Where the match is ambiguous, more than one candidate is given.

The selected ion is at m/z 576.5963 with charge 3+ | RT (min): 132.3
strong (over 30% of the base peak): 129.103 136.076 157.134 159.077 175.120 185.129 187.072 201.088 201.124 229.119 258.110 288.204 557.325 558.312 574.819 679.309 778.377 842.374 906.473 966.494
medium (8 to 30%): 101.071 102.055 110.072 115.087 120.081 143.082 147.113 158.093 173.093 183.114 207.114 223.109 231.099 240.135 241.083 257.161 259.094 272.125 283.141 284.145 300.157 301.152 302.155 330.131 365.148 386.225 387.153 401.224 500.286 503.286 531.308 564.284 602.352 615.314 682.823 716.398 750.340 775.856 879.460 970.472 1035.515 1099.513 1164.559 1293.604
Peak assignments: y1+ +R at 175.120, y2+ +I at 288.204, y4+ +M[Oxidation]E at 564.284, y5+ +D at 679.309, y6+ +Y at 842.374, y7+ +K at 970.472, y8+ +E at 1099.513, y12++ at 750.340, b2+ +ID at 229.119, b3+ +A at 300.157, y1-NH3+ at 158.093, y4-CH4SO+ at 500.286, y5-CH4SO+ at 615.314, y6-CH4SO+ at 778.377, y7-CH4SO+ at 906.473, y8-CH4SO+ at 1035.515, y9-CH4SO+ at 1164.559, y10-CH4SO+ at 1293.604, a2+ at 201.124, internal DAA at 258.110, internal AAE at 272.125, internal AEE at 330.131, internal DAAE at 387.153, Imm-E at 102.055, Imm-Y at 136.076
Peptide: IDAAEEEKYDM[Oxidation]EIR, 0.99
Elemental formula: C72H114N18O29S; Theoretical neutral mass: 1726.7720 Da; Intensity explained: 44%; Bonds covered: 9 of 13; Precursor neutral mass: 1726.767 Da

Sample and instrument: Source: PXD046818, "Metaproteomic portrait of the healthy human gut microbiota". Conditions of this sample: organism: human gut metagenome; material: feces; clinical group: healthy. Protease: trypsin. Run on orbitrap, fragmented with HCD.